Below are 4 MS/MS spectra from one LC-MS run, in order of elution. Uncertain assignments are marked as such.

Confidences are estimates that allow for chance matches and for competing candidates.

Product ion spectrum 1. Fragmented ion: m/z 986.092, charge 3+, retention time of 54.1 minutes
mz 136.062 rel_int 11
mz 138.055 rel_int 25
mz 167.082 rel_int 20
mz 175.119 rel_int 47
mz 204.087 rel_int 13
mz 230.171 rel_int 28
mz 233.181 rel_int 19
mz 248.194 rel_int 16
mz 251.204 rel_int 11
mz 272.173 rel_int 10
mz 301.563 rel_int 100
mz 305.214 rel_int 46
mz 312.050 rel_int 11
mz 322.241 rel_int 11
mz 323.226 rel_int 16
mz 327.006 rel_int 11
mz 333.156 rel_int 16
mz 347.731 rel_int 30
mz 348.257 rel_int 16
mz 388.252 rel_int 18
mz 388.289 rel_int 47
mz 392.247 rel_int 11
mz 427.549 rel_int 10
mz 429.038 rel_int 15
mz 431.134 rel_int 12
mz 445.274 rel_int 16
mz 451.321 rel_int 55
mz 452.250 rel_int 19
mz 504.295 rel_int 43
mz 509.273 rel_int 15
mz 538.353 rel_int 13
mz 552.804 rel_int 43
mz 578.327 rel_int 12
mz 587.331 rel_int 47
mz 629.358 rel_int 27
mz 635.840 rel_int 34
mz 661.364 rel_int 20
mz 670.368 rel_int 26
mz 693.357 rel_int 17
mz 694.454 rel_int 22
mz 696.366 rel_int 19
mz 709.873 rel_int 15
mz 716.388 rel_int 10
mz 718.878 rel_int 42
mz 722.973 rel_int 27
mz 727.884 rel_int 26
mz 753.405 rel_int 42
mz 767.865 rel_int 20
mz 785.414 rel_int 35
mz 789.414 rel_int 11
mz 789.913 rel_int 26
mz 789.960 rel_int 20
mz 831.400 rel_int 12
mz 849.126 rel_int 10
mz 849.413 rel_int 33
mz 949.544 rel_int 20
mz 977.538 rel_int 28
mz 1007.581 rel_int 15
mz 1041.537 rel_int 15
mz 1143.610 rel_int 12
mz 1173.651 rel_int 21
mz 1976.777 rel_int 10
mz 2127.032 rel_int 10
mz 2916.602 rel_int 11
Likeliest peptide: (+304.21)-M(+15.99)GPSSS(+79.97)PIPS(+79.97)PS(+79.97)PS(+79.97)PTDSK(+304.21)R
Match probability: 45%
Other contenders: (+304.21)-M(+15.99)GPSS(+79.97)SPIPS(+79.97)PS(+79.97)PS(+79.97)PTDSK(+304.21)R (prob. 20%)
The fragments leave the site open.
What each peak is for the first candidate:
mz 136.062 rel_int 11 id ?
mz 138.055 rel_int 25 id ?
mz 167.082 rel_int 20 id ?
mz 175.119 rel_int 47 id y1+
mz 204.087 rel_int 13 id ?
mz 230.171 rel_int 28 id ?
mz 233.181 rel_int 19 id ?
mz 248.194 rel_int 16 id ?
mz 251.204 rel_int 11 id ?
mz 272.173 rel_int 10 id ?
mz 301.563 rel_int 100 id ?
mz 305.214 rel_int 46 id cleaved tag
mz 312.050 rel_int 11 id ?
mz 322.241 rel_int 11 id ?
mz 323.226 rel_int 16 id ?
mz 327.006 rel_int 11 id ?
mz 333.156 rel_int 16 id ?
mz 347.731 rel_int 30 id y3++
mz 348.257 rel_int 16 id ?
mz 388.252 rel_int 18 id ?
mz 388.289 rel_int 47 id ?
mz 392.247 rel_int 11 id ?
mz 427.549 rel_int 10 id ?
mz 429.038 rel_int 15 id ?
mz 431.134 rel_int 12 id ?
mz 445.274 rel_int 16 id b2-CH4SO+
mz 451.321 rel_int 55 id ?
mz 452.250 rel_int 19 id b1+
mz 504.295 rel_int 43 id y6++
mz 509.273 rel_int 15 id b2+
mz 538.353 rel_int 13 id ?
mz 552.804 rel_int 43 id ?
mz 578.327 rel_int 12 id a3+
mz 587.331 rel_int 47 id y8-H3PO4++
mz 629.358 rel_int 27 id b4-CH4SO+
mz 635.840 rel_int 34 id ?
mz 661.364 rel_int 20 id ?
mz 670.368 rel_int 26 id ?
mz 693.357 rel_int 17 id b4+
mz 694.454 rel_int 22 id y3+
mz 696.366 rel_int 19 id ?
mz 709.873 rel_int 15 id ?
mz 716.388 rel_int 10 id b5-CH4SO+
mz 718.878 rel_int 42 id ?
mz 722.973 rel_int 27 id ?
mz 727.884 rel_int 26 id ?
mz 753.405 rel_int 42 id ?
mz 767.865 rel_int 20 id ?
mz 785.414 rel_int 35 id ?
mz 789.414 rel_int 11 id ?
mz 789.913 rel_int 26 id ?
mz 789.960 rel_int 20 id ?
mz 831.400 rel_int 12 id ?
mz 849.126 rel_int 10 id ?
mz 849.413 rel_int 33 id b6-H3PO4+
mz 949.544 rel_int 20 id ?
mz 977.538 rel_int 28 id ?
mz 1007.581 rel_int 15 id y6+
mz 1041.537 rel_int 15 id ?
mz 1143.610 rel_int 12 id ?
mz 1173.651 rel_int 21 id y8-H3PO4+
mz 1976.777 rel_int 10 id ?
mz 2127.032 rel_int 10 id ?
mz 2916.602 rel_int 11 id ?

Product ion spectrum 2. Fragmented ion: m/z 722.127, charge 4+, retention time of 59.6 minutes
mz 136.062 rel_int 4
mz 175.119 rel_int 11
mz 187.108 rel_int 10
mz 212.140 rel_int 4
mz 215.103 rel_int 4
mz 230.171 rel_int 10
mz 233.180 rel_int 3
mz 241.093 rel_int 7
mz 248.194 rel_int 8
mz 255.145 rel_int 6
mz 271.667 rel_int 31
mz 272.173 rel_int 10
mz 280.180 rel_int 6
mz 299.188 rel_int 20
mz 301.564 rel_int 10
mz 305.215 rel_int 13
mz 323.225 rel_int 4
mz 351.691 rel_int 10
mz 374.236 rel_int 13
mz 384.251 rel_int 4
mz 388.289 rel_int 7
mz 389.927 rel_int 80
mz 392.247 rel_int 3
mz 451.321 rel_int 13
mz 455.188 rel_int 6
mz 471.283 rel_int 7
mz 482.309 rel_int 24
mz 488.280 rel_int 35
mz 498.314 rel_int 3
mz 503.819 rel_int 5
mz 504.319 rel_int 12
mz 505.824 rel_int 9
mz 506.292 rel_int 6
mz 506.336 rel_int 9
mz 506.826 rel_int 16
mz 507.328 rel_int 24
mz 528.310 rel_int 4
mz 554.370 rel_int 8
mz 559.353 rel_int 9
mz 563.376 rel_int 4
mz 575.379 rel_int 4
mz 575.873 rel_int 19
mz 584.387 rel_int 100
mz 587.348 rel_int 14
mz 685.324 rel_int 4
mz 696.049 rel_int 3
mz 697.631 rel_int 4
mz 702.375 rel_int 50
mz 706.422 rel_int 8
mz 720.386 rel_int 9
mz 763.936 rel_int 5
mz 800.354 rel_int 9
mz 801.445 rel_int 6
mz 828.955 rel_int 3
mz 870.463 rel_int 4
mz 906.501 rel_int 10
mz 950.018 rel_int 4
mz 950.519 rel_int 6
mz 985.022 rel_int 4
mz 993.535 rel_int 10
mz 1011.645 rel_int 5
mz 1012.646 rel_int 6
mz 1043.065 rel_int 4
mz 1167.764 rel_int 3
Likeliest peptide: (+304.21)-S(+79.97)NVDVSSGVEDEDPK(+304.21)RPLPR isolated at M+1
Match probability: 99%
Mods: a TMTpro tag on the N-terminus, phosphorylation on S1 and a TMTpro tag on K15 | Formula: C107[13C]14H201N30[15N]4O44P | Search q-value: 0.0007 | Order taken from the database: S1-V3, G8-E10, E12-D13, P14-R16, P17-L18
What each peak is:
mz 136.062 rel_int 4 id ?
mz 175.119 rel_int 11 id y1+
mz 187.108 rel_int 10 id VS internal
mz 212.140 rel_int 4 id ?
mz 215.103 rel_int 4 id VD internal
mz 230.171 rel_int 10 id ?
mz 233.180 rel_int 3 id ?
mz 241.093 rel_int 7 id ?
mz 248.194 rel_int 8 id ?
mz 255.145 rel_int 6 id y2-NH3+
mz 271.667 rel_int 31 id ?
mz 272.173 rel_int 10 id y2+
mz 280.180 rel_int 6 id ?
mz 299.188 rel_int 20 id ?
mz 301.564 rel_int 10 id ?
mz 305.215 rel_int 13 id cleaved tag
mz 323.225 rel_int 4 id ?
mz 351.691 rel_int 10 id ?
mz 374.236 rel_int 13 id ?
mz 384.251 rel_int 4 id ?
mz 388.289 rel_int 7 id ?
mz 389.927 rel_int 80 id y7+++
mz 392.247 rel_int 3 id ?
mz 451.321 rel_int 13 id ?
mz 455.188 rel_int 6 id ?
mz 471.283 rel_int 7 id y9+++
mz 482.309 rel_int 24 id y4+
mz 488.280 rel_int 35 id b2-H3PO4+
mz 498.314 rel_int 3 id ?
mz 503.819 rel_int 5 id ?
mz 504.319 rel_int 12 id ?
mz 505.824 rel_int 9 id ?
mz 506.292 rel_int 6 id ?
mz 506.336 rel_int 9 id ?
mz 506.826 rel_int 16 id ?
mz 507.328 rel_int 24 id ?
mz 528.310 rel_int 4 id ?
mz 554.370 rel_int 8 id ?
mz 559.353 rel_int 9 id ?
mz 563.376 rel_int 4 id ?
mz 575.379 rel_int 4 id ?
mz 575.873 rel_int 19 id y7-NH3++
mz 584.387 rel_int 100 id y7++
mz 587.348 rel_int 14 id b3-H3PO4+
mz 685.324 rel_int 4 id b3+
mz 696.049 rel_int 3 id ?
mz 697.631 rel_int 4 id ?
mz 702.375 rel_int 50 id b4-H3PO4+
mz 706.422 rel_int 8 id y9++
mz 720.386 rel_int 9 id ?
mz 763.936 rel_int 5 id y10++
mz 800.354 rel_int 9 id b4+
mz 801.445 rel_int 6 id b5-H3PO4+
mz 828.955 rel_int 3 id ?
mz 870.463 rel_int 4 id ?
mz 906.501 rel_int 10 id y13++
mz 950.018 rel_int 4 id y14++
mz 950.519 rel_int 6 id y14++ iso1
mz 985.022 rel_int 4 id y15-NH3++
mz 993.535 rel_int 10 id y15++
mz 1011.645 rel_int 5 id ?
mz 1012.646 rel_int 6 id ?
mz 1043.065 rel_int 4 id y16++
mz 1167.764 rel_int 3 id y7+

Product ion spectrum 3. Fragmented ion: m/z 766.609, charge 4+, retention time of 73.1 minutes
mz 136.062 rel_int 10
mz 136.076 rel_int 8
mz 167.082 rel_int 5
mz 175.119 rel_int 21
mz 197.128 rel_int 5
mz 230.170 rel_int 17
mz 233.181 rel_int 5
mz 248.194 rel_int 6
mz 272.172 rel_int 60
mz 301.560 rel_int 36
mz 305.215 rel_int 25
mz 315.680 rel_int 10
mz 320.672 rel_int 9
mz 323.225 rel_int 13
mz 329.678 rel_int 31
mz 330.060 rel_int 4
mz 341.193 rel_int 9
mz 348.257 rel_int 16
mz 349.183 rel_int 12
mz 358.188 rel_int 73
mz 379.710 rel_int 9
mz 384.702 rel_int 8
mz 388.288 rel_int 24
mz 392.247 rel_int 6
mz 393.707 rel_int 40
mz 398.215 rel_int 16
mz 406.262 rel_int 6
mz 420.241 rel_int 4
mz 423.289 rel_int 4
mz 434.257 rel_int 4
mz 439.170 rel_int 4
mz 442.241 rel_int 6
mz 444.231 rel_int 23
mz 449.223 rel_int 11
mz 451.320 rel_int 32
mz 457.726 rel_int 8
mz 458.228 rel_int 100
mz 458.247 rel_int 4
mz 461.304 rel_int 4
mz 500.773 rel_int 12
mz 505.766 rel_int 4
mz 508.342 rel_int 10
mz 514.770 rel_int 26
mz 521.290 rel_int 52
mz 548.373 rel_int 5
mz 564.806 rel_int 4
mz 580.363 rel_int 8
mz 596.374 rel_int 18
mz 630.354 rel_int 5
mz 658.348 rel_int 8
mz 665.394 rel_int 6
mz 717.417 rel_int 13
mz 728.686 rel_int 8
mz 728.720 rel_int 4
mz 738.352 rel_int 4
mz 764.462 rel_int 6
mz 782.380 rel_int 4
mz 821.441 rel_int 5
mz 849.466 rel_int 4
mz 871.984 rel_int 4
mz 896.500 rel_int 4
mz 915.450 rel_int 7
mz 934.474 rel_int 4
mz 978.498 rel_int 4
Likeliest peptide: (+304.21)-TDHGAEIVYK(+304.21)S(+79.97)PVVS(+79.97)GDTS(+79.97)PR
Match probability: 80%
Other contenders: (+304.21)-TDHGAEIVY(+79.97)K(+304.21)S(+79.97)PVVSGDTS(+79.97)PR (prob. 5%)
The fragments leave the site open.
What each peak is for the first candidate:
mz 136.062 rel_int 10 id ?
mz 136.076 rel_int 8 id imm. Y
mz 167.082 rel_int 5 id ?
mz 175.119 rel_int 21 id y1+
mz 197.128 rel_int 5 id PV internal
mz 230.170 rel_int 17 id ?
mz 233.181 rel_int 5 id ?
mz 248.194 rel_int 6 id ?
mz 272.172 rel_int 60 id y2+
mz 301.560 rel_int 36 id ?
mz 305.215 rel_int 25 id cleaved tag
mz 315.680 rel_int 10 id ?
mz 320.672 rel_int 9 id b3-H2O++
mz 323.225 rel_int 13 id ?
mz 329.678 rel_int 31 id b3++
mz 330.060 rel_int 4 id ?
mz 341.193 rel_int 9 id y3-H3PO4+
mz 348.257 rel_int 16 id ?
mz 349.183 rel_int 12 id b4-H2O++
mz 358.188 rel_int 73 id b4++
mz 379.710 rel_int 9 id ?
mz 384.702 rel_int 8 id b5-H2O++
mz 388.288 rel_int 24 id ?
mz 392.247 rel_int 6 id ?
mz 393.707 rel_int 40 id b5++
mz 398.215 rel_int 16 id ?
mz 406.262 rel_int 6 id b1+
mz 420.241 rel_int 4 id ?
mz 423.289 rel_int 4 id ?
mz 434.257 rel_int 4 id ?
mz 439.170 rel_int 4 id y3+
mz 442.241 rel_int 6 id y4-H3PO4+
mz 444.231 rel_int 23 id ?
mz 449.223 rel_int 11 id b6-H2O++
mz 451.320 rel_int 32 id ?
mz 457.726 rel_int 8 id ?
mz 458.228 rel_int 100 id b6++
mz 458.247 rel_int 4 id ?
mz 461.304 rel_int 4 id ?
mz 500.773 rel_int 12 id ?
mz 505.766 rel_int 4 id b7-H2O++
mz 508.342 rel_int 10 id ?
mz 514.770 rel_int 26 id b7++
mz 521.290 rel_int 52 id b2+
mz 548.373 rel_int 5 id ?
mz 564.806 rel_int 4 id ?
mz 580.363 rel_int 8 id ?
mz 596.374 rel_int 18 id YK(+304.21) internal
mz 630.354 rel_int 5 id a3+
mz 658.348 rel_int 8 id b3+
mz 665.394 rel_int 6 id ?
mz 717.417 rel_int 13 id ?
mz 728.686 rel_int 8 id ?
mz 728.720 rel_int 4 id ?
mz 738.352 rel_int 4 id ?
mz 764.462 rel_int 6 id ?
mz 782.380 rel_int 4 id ?
mz 821.441 rel_int 5 id ?
mz 849.466 rel_int 4 id ?
mz 871.984 rel_int 4 id ?
mz 896.500 rel_int 4 id b11-H3PO4++
mz 915.450 rel_int 7 id b6+
mz 934.474 rel_int 4 id ?
mz 978.498 rel_int 4 id ?

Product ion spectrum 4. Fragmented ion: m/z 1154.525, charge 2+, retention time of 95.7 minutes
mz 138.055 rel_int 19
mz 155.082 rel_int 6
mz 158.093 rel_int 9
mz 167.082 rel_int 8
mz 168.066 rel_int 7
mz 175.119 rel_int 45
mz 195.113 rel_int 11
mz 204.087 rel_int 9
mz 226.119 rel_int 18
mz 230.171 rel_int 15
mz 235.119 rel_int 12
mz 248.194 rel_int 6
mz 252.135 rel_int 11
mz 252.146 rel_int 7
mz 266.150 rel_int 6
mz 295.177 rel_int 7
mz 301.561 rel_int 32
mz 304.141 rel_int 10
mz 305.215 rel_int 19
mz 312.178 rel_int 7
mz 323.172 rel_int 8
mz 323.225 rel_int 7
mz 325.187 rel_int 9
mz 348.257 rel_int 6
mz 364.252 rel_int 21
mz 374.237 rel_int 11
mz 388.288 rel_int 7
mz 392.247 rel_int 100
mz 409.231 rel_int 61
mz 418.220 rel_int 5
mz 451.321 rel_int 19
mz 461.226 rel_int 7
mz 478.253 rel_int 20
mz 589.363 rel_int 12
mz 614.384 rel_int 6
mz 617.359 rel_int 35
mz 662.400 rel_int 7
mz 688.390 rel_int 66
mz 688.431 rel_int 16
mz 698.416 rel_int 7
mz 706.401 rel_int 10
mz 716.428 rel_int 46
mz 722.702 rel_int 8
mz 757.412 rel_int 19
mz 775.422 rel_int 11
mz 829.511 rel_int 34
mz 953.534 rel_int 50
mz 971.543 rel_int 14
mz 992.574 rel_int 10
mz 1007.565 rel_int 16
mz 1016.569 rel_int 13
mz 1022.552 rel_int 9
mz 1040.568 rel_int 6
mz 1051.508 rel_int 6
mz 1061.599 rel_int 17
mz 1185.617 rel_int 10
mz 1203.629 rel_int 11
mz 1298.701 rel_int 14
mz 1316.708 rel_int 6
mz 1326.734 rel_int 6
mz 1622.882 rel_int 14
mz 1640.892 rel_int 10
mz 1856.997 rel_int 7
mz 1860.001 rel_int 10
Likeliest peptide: (+304.21)-SPQVLYS(+79.97)PVS(+79.97)PLS(+79.97)PHR
Match probability: 90%
Other contenders: (+304.21)-SPQVLY(+79.97)S(+79.97)PVSPLS(+79.97)PHR (prob. 5%)
The fragments leave the site open.
Mods: a TMTpro tag on the N-terminus, phosphorylation on S7, phosphorylation on S10 and phosphorylation on S13 | Formula: C88[13C]7H154N23[15N]2O35P3 | Order taken from the database: P2-Q3, S7-S13
What each peak is for the first candidate:
mz 138.055 rel_int 19 id ?
mz 155.082 rel_int 6 id ?
mz 158.093 rel_int 9 id y1-NH3+
mz 167.082 rel_int 8 id ?
mz 168.066 rel_int 7 id ?
mz 175.119 rel_int 45 id y1+
mz 195.113 rel_int 11 id ?
mz 204.087 rel_int 9 id ?
mz 226.119 rel_int 18 id PQ internal
mz 230.171 rel_int 15 id ?
mz 235.119 rel_int 12 id PH internal
mz 248.194 rel_int 6 id ?
mz 252.135 rel_int 11 id ?
mz 252.146 rel_int 7 id ?
mz 266.150 rel_int 6 id ?
mz 295.177 rel_int 7 id ?
mz 301.561 rel_int 32 id ?
mz 304.141 rel_int 10 id ?
mz 305.215 rel_int 19 id cleaved tag
mz 312.178 rel_int 7 id y2+
mz 323.172 rel_int 8 id ?
mz 323.225 rel_int 7 id ?
mz 325.187 rel_int 9 id PQV internal
mz 348.257 rel_int 6 id ?
mz 364.252 rel_int 21 id a1+
mz 374.237 rel_int 11 id ?
mz 388.288 rel_int 7 id ?
mz 392.247 rel_int 100 id b1+
mz 409.231 rel_int 61 id y3+
mz 418.220 rel_int 5 id ?
mz 451.321 rel_int 19 id ?
mz 461.226 rel_int 7 id ?
mz 478.253 rel_int 20 id y4-H3PO4+
mz 589.363 rel_int 12 id a3+
mz 614.384 rel_int 6 id ?
mz 617.359 rel_int 35 id b3+
mz 662.400 rel_int 7 id ?
mz 688.390 rel_int 66 id y6-H3PO4+
mz 688.431 rel_int 16 id a4+
mz 698.416 rel_int 7 id b4-H2O+
mz 706.401 rel_int 10 id ?
mz 716.428 rel_int 46 id b4+
mz 722.702 rel_int 8 id ?
mz 757.412 rel_int 19 id ?
mz 775.422 rel_int 11 id ?
mz 829.511 rel_int 34 id b5+
mz 953.534 rel_int 50 id ?
mz 971.543 rel_int 14 id ?
mz 992.574 rel_int 10 id b6+
mz 1007.565 rel_int 16 id ?
mz 1016.569 rel_int 13 id ?
mz 1022.552 rel_int 9 id ?
mz 1040.568 rel_int 6 id ?
mz 1051.508 rel_int 6 id y9-H3PO4+
mz 1061.599 rel_int 17 id b7-H3PO4+
mz 1185.617 rel_int 10 id ?
mz 1203.629 rel_int 11 id ?
mz 1298.701 rel_int 14 id ?
mz 1316.708 rel_int 6 id ?
mz 1326.734 rel_int 6 id ?
mz 1622.882 rel_int 14 id ?
mz 1640.892 rel_int 10 id ?
mz 1856.997 rel_int 7 id ?
mz 1860.001 rel_int 10 id ?

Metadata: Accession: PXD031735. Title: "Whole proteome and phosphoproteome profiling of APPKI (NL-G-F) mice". The material is from Mus musculus. Sample conditions: material: brain. Peptides were produced with trypsin as the protease. Instrument used: Q Exactive HF. Fragmentation used: HCD.